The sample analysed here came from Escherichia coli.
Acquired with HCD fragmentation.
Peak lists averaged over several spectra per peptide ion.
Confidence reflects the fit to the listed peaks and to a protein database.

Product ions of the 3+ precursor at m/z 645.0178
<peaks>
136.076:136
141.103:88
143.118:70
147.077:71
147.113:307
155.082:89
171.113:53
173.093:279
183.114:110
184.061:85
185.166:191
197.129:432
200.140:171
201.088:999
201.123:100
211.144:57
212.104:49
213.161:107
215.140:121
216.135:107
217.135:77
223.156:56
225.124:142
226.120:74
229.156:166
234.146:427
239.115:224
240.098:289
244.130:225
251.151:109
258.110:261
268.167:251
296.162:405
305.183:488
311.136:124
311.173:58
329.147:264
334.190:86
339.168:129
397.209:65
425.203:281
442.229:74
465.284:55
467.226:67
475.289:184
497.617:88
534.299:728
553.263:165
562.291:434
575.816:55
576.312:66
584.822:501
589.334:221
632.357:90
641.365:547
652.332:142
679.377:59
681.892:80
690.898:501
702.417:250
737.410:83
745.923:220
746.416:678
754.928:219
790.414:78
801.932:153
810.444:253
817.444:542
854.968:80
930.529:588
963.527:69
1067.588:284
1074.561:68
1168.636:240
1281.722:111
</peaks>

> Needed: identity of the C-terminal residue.
Lysine, i.e. K.

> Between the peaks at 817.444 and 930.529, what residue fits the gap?
The peaks are 113.085 apart, matching leucine or isoleucine (L/I) with residue mass 113.084.

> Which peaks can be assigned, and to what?
y1	147.113
y2	234.146
y3	305.183
y5	475.289
y6	589.334
y7	702.417
y8	817.444
y9	930.529
y10	1067.588
y10^2	534.299
y11	1168.636
y11^2	584.822
y12	1281.722
y12^2	641.365
y13^2	690.898
y14^2	754.928
y16^2	854.968
b2	225.124
b3	296.162
b4	425.203
b5	553.263
b6	652.332
y2-18	216.135
y4-17^2	201.123
y11-18^2	575.816
y11-17^2	576.312
y12-18^2	632.357
y13-18^2	681.892
y14-18^2	745.923
y14-17^2	746.416
y15-18^2	810.444
a2	197.129
a3	268.167
a4	397.209
int GI-28	143.118
int GI	171.113
int AE-28	173.093
int VL-28	185.166
int AE	201.088
int VL	213.161
int LT	215.140
int HL-28	223.156
int TH	239.115
int EQ-18	240.098
int HL	251.151
int EQ	258.110
int AEQ-18	311.136
int AEQ	329.147
int LAEQ	442.229
int LTHL	465.284
int THLD	467.226

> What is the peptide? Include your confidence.
Q(-17.03)LAEQVLTHLDLNGIASK [high, 99%]

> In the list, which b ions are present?
b2, b3, b4, b5 and b6.